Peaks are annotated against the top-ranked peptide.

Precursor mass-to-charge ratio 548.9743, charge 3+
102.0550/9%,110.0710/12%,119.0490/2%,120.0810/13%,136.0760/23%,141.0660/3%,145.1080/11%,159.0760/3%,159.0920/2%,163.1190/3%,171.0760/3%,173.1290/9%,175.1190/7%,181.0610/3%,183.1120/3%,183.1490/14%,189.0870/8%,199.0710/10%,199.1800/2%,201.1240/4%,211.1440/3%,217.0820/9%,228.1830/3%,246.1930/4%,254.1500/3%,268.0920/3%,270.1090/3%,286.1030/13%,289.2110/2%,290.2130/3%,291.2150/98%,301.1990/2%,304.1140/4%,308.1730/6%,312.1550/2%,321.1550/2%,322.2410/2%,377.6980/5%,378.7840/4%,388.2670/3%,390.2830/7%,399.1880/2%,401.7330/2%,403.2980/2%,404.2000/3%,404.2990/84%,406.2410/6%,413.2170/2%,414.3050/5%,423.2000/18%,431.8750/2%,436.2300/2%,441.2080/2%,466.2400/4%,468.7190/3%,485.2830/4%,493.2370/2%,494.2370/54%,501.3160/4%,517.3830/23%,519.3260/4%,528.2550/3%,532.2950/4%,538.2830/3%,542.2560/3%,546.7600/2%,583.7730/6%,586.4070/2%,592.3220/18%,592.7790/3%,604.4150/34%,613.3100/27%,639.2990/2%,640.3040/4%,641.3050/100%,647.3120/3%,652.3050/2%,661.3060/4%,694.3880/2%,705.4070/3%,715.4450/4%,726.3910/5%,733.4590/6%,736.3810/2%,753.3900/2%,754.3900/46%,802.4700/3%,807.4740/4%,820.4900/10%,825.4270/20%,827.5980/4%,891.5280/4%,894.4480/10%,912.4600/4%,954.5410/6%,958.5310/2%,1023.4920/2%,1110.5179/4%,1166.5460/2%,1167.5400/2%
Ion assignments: immonium E at 102.0550, immonium F at 120.0810, immonium Y at 136.0760, internal AS-H2O at 141.0660, cleaved tag at 145.1080, internal AS at 159.0760, internal SL-CO at 173.1290, internal SL-H2O at 183.1120, internal SE-CO at 189.0870, internal SE-H2O at 199.0710, internal SL at 201.1240, internal SE at 217.0820, internal SES-H2O at 286.1030, y1 at 291.2150, internal SES at 304.1140, b1 at 308.1730, y2 at 404.2990, b2 at 423.2000, a3 at 466.2400, b3 at 494.2370, y3 at 517.3830, y4-H2O at 586.4070, y4 at 604.4150, a4 at 613.3100, b4 at 641.3050, y5-H2O at 715.4450, a5 at 726.3910, y5 at 733.4590, b5-H2O at 736.3810, b5 at 754.3900, y6 at 820.4900, b6 at 825.4270, y7 at 891.5280, b7-H2O at 894.4480, b7 at 912.4600, b8-H2O at 1023.4920, b9-H2O at 1110.5179
Proposed sequence: [iTRAQ4plex]-YDAFLASESLIK[iTRAQ4plex]
ID confidence: 0.99
Modifications: an iTRAQ 4-plex tag on the N-terminus and an iTRAQ 4-plex tag on K12 | Molecular formula: C71[13C]6H121N15[15N]2O22 | Calculated monoisotopic mass: 1643.9014 Da | Precursor mass error: -0.2 ppm | Share of listed intensity explained: 75% | Cleavages seen: 11 of 11 | Protein match: Large ribosomal subunit protein uL1 (Rpl10a, P53026) | Position in protein: 107-118 | Precursor neutral mass: 1643.901 Da

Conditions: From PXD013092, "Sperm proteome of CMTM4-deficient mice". The sample was taken from Mus musculus. Recorded for this sample: material: sperm; itraq mix: Cmtm4 knockout and wild type. Protease for the digest: trypsin. Data acquired on Q Exactive.